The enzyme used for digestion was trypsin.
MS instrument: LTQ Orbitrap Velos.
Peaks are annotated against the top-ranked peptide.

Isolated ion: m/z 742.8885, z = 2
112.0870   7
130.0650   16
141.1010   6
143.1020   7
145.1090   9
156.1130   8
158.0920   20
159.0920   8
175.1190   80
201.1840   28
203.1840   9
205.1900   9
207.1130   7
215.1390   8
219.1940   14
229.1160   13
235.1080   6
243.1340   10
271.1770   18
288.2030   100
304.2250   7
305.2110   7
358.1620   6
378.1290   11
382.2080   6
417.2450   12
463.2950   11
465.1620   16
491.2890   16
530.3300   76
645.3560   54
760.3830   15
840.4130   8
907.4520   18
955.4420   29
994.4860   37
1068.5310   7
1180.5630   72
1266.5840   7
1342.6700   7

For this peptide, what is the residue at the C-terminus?
R (arginine).

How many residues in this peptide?
9 residues long.

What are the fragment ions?
175.1190: y1 +R, 288.2030: y2 +I, 417.2450: y3 +E, 530.3300: y4 +I, 645.3560: y5 +D, 760.3830: y6 +D, 907.4520: y7 +F, 994.4860: y8 +S, 491.2890: b1 +(+304.21)-W, 840.4130: b4 +SFD, 955.4420: b5 +D, 1068.5310: b6 +I, 158.0920: y1-NH3, 271.1770: y2-NH3, 463.2950: a1, 207.1130: internal SF-CO, 215.1390: internal IE-CO, 229.1160: internal DI, 235.1080: internal SF, 243.1340: internal IE, 358.1620: internal DIE, 378.1290: internal FDD, 465.1620: internal SFDD, 112.0870: imm(R-NH3), 159.0920: imm(W), 305.2110: intact tag

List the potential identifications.
(+304.21)-WSFDDIEIR
Certainty: very strong

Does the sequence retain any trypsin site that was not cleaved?
None present.

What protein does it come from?
Small ribosomal subunit protein uS7 domain-containing protein (PHATRDRAFT_29097, B7G544), residues 44 to 52.

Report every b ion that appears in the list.
b1, b4, b5 and b6.